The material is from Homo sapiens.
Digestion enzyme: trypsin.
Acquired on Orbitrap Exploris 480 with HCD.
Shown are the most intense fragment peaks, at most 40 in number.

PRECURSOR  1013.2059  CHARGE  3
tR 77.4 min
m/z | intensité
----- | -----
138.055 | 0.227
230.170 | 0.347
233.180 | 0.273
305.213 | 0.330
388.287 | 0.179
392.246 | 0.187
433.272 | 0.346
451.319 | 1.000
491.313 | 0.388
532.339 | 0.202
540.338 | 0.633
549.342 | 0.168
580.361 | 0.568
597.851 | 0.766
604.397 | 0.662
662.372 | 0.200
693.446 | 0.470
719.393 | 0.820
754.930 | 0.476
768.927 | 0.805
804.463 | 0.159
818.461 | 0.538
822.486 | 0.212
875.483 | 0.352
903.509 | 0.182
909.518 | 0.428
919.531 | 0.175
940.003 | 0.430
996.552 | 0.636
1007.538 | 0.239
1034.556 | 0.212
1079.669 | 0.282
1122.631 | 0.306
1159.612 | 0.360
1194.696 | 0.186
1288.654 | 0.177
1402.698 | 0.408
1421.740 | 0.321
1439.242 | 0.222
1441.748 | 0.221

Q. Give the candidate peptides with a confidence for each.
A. (tmtpro)-QVK(tmtpro)DN(deam)ENVVNEYSSELEK(tmtpro) (99%)

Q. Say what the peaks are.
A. 451.32 (y1), 580.36 (y2), 693.45 (y3), 822.49 (y4), 909.52 (y5), 996.55 (y6), 1159.61 (y7), 1288.65 (y8), 1402.70 (y9), 433.27 (b1), 532.34 (b2), 1079.67 (b4), 540.34 (b4 2+), 1194.70 (b5), 597.85 (b5 2+), 662.37 (b6 2+), 719.39 (b7 2+), 768.93 (b8 2+), 818.46 (b9 2+), 875.48 (b10 2+), 940.00 (b11 2+), 1007.54 (precursor-NH3 3+), 305.21 (cleaved tag)

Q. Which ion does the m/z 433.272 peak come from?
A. The ion b1 accounts for m/z 433.272: the first residue (Q), charge 1+.

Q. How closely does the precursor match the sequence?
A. The expected m/z is 1013.2097, making the error -3.8 ppm.